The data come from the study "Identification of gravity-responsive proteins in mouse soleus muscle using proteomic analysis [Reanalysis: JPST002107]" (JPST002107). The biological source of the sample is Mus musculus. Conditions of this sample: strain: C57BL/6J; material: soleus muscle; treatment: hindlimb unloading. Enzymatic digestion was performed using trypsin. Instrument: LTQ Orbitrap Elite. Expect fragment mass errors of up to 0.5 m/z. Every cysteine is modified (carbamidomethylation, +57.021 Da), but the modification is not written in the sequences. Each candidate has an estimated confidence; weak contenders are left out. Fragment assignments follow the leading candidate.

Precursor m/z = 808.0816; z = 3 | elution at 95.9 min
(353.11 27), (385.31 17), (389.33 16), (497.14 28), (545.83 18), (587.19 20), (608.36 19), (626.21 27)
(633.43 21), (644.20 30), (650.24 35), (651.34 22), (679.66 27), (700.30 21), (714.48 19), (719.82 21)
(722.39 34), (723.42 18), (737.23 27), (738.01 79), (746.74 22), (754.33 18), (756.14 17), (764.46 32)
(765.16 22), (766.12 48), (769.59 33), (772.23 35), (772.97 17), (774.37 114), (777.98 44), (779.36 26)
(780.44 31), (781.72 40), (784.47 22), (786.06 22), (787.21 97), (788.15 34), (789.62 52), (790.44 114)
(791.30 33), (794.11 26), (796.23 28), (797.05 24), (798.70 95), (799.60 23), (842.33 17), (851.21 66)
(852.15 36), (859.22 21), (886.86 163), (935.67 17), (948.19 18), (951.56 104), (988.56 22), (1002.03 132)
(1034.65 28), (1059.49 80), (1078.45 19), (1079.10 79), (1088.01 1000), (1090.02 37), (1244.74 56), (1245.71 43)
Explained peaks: y14^2 (787.21), y15^2 (851.21), y16^2 (886.86), y18^2 (1002.03), y19^2 (1059.49), y21^3 (774.37), b7 (722.39), b20^2 or y20^2 (1088.01), b7 isotope (723.42)
First choice: TFGDTEAQVGDVLRLECVLATK [fairly high]
Modified residues: only the fixed ones | Precursor mass error: +0.8 ppm | Backbone bonds with an ion: 6 of 21 | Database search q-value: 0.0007 | Protein match: Obscurin (Obscn, A2AAJ9) | Residues: 5852-5873 | Protein's organism: Mus musculus